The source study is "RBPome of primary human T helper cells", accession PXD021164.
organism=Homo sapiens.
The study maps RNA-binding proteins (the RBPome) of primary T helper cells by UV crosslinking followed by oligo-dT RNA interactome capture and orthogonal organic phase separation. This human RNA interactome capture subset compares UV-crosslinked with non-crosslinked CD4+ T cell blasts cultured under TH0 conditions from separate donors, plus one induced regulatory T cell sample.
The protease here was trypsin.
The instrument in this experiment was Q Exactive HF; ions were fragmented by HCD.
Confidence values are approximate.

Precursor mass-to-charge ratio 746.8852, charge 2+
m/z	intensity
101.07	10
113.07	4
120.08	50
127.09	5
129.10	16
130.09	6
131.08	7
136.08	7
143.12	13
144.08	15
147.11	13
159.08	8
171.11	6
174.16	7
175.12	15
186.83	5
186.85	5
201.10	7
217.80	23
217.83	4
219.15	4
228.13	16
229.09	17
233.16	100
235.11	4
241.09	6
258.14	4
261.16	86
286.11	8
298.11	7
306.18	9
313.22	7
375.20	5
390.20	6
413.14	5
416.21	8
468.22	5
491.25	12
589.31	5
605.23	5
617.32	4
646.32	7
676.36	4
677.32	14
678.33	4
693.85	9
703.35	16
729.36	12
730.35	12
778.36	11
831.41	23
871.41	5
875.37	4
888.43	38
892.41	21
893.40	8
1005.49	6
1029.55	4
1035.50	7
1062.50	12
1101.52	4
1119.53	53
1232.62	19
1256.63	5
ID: LFIGGLNTE(+57.02)TNEK (high)
Formula: C65H105N17O23
Share of listed intensity explained: 56%
Bond coverage: 10 of 12
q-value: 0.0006
Precursor neutral mass: 1491.756 Da
Order taken from the database: L1-F2, N11-E12
Annotation: 147.11 (y1 +K), 390.20 (y3 +NE), 491.25 (y4 +T), 677.32 (y5 +E(+57.02)), 778.36 (y6 +T), 892.41 (y7 +N), 1005.49 (y8 +L), 1062.50 (y9 +G), 1119.53 (y10 +G), 1232.62 (y11 +I), 261.16 (b2 +LF), 129.10 (y1-H2O), 130.09 (y1-NH3), 258.14 (y2-H2O), 875.37 (y7-NH3), 1101.52 (y10-H2O), 233.16 (a2), 143.12 (int(IG-CO)), 171.11 (int(IG)), 228.13 (int(LN)), 375.20 (int(FIGG)), 120.08 (imm(F))